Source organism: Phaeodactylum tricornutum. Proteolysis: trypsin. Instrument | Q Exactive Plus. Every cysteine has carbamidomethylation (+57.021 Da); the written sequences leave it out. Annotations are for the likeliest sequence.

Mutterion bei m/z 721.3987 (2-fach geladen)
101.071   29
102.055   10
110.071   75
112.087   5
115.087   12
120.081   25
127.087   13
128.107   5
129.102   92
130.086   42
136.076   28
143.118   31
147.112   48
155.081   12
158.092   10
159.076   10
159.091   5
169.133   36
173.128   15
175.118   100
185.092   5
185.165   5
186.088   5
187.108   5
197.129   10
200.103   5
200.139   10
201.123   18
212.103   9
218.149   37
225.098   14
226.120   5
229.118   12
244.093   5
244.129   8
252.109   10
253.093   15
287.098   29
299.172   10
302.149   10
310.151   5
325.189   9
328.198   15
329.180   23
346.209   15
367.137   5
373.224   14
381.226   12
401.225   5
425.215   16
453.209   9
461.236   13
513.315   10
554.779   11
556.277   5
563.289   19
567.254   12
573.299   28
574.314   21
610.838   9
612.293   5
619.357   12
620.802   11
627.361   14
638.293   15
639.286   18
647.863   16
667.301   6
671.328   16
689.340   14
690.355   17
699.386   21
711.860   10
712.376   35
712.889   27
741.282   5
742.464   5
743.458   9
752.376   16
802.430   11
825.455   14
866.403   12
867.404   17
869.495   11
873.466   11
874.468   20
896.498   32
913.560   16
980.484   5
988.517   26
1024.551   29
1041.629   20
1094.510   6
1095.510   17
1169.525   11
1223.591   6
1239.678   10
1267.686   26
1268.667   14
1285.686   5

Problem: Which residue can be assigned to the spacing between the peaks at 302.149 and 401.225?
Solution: The spacing comes out at 99.076. That corresponds to valine (V), residue mass 99.068.

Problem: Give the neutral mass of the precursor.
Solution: The neutral mass is 1440.783 Da, from (m/z − 1.00728) × 2.

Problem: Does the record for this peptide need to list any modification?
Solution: The answer is no.

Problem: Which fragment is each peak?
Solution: 175.118: y1+ +R; 573.299: y5+; 619.357: y11++; 647.863: y12++ +G; 302.149: b3+ +FGP; 401.225: b4+ +V; 869.495: b8+; 1267.686: b12+; 158.092: y1-NH3+; 556.277: y5-NH3+; 712.376: y6-NH3+; 825.455: y7-NH3+; 896.498: y8-NH3+; 1024.551: y9-NH3+; 610.838: y11-NH3++; 373.224: a4+; 1239.678: a12+; 712.889: prec-NH3++; 299.172: int(VQA); 325.189: int(PVQ); 101.071: immonium Q; 102.055: immonium E; 112.087: immonium R-NH3; 120.081: immonium F

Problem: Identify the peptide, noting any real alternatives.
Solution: FGPVQAIRPATER (99%)

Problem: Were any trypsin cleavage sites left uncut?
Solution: None.

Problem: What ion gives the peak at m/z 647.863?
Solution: m/z 647.863: y12++, the last 12 residues (GPVQAIRPATER), charge 2+.